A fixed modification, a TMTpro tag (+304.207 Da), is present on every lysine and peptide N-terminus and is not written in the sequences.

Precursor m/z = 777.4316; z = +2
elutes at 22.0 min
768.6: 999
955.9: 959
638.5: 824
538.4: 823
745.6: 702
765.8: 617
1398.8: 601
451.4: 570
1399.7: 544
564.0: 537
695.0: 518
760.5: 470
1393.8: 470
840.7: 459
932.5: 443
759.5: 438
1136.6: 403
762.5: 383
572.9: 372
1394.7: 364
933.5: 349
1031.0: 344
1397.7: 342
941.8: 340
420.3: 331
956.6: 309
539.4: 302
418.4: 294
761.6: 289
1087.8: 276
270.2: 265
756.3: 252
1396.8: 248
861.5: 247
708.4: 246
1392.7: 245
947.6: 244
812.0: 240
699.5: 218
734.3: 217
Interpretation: LSSAVVFGGGEAR [0.90]
Modified residues: only the fixed ones
Elemental formula: C62[13C]7H113N17[15N]2O21
Precursor error: -3.1 ppm
Bonds covered: 3 of 12
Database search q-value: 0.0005
Species: Homo sapiens
Neutral mass: 1552.849 Da
Order not shown by the fragments: S2-V5, F7-R13
Annotation: [(1136.6, "y12"), (418.4, "b1 +L"), (762.5, "b5"), (861.5, "b6 +V"), (734.3, "a5"), (768.6, "precursor-H2O++")]

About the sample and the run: This one is from Homo sapiens. Proteins were digested with trypsin. MS2 spectra: CID, acquired on Orbitrap Fusion Lumos. MS2 resolution: low (0.5 m/z tolerance).